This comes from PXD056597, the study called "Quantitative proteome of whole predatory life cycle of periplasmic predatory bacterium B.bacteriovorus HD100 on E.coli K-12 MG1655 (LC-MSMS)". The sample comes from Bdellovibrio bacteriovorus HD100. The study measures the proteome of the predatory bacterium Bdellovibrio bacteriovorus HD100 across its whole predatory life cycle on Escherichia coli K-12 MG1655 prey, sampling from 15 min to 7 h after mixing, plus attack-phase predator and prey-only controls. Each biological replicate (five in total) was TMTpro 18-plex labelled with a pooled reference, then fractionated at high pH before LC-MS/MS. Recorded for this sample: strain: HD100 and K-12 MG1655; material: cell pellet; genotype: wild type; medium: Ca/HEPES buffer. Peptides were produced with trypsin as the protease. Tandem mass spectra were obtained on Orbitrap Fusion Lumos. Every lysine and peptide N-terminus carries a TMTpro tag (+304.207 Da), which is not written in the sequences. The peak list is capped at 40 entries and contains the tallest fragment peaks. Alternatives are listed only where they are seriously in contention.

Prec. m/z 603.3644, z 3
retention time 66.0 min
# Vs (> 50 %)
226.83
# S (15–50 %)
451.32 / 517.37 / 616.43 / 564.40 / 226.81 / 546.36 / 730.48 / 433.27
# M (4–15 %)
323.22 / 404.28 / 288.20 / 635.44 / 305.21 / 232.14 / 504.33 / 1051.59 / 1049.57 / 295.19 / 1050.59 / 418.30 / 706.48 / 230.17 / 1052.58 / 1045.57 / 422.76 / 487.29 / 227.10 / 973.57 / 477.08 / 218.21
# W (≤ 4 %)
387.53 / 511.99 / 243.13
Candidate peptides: {"VLVNNEEAALK": 0.99}
Modified residues: only the fixed ones | Chemical formula: C68[13C]14H140N16[15N]4O24 | Calculated monoisotopic mass: 1807.0700 Da | Precursor mass error: +0.7 ppm | Backbone bonds with an ion: 8 of 10 | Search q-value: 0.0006 | Organism: Bdellovibrio bacteriovorus | Precursor neutral mass: 1807.071 Da
Annotated peaks: 305.21 (intact tag), 404.28 (b1), 451.32 (y1), 517.37 (b2), 564.40 (y2), 616.43 (b3), 635.44 (y3), 706.48 (y4), 730.48 (b4)